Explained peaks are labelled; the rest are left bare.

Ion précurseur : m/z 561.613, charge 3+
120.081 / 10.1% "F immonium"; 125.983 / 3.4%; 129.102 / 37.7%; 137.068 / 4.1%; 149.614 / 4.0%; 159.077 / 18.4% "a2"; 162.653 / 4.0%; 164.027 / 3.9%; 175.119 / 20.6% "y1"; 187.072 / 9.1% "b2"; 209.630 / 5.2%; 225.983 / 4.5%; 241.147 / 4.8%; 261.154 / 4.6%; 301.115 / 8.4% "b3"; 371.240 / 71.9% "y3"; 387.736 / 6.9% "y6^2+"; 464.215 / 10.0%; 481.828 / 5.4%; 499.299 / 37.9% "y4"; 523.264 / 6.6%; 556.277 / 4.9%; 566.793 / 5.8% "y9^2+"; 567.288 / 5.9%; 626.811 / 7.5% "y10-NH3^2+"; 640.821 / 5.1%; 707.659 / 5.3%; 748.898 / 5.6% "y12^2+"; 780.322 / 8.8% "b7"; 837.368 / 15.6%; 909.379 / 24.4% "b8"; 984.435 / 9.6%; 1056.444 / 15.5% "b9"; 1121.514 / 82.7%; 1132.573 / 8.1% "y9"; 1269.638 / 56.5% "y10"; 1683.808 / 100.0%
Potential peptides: {"DANLHNDEFKQPVR": 0.99}
Chemical formula: C72H111N23O24
Theoretical neutral mass: 1681.8172 Da
Share of listed intensity explained: 49%
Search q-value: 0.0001
Protein: Tudor domain-containing protein 7 (LOC113496904, A0A7E5VUS5)
Protein's organism: Trichoplusia ni
Precursor neutral mass: 1681.817 Da

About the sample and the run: The study covers Spodoptera frugiperda and Trichoplusia ni. Experimental condition: strain: High Five; material: cells; extract: tryptic peptides, high pH reversed-phase prefractionated; method: MaxQuant Andromeda peak list, HCD FTMS. Digestion of the proteins employed trypsin. Peaks come from MaxQuant's processed lists, in which most multiply charged fragments are given as 1+.